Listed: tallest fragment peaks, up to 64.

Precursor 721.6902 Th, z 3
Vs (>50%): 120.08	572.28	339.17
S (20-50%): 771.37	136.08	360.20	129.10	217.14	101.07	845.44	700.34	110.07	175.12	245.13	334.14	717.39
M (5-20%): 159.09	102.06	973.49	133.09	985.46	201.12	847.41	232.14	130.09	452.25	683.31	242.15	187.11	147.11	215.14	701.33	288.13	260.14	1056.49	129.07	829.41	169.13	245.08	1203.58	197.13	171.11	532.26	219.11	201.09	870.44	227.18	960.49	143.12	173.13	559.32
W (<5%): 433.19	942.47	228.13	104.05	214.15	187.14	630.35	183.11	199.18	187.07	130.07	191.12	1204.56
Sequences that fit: {"MLVGMVDTIFADVAQPDQGR": 0.99}
Theoretical neutral mass: 2162.0500 Da | Error: -0.6 ppm | Bond coverage: 13 of 19
Peak annotations:
immonium Q	101.07
immonium M	104.05
immonium F	120.08
internal VA-CO	143.12
internal VA	171.11
y1	175.12
internal AD	187.07
internal TI-CO	187.14
internal FA-CO	191.12
internal TI-H2O	197.13
internal TI	215.14
a2	217.14
internal FA	219.11
y2	232.14
b2	245.13
internal VGM	288.13
internal FAD	334.14
y3	360.20
b5	532.26
y5	572.28
y6-NH3	683.31
y6	700.34
y7	771.37
b8-H2O	829.41
b8	847.41
y8	870.44
b9-H2O	942.47
b9	960.49
y9	985.46
y10	1056.49
y11	1203.58

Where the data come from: The sample comes from Drosophila melanogaster. The enzyme used for digestion was trypsin. MS2 spectra: HCD, acquired on Q Exactive.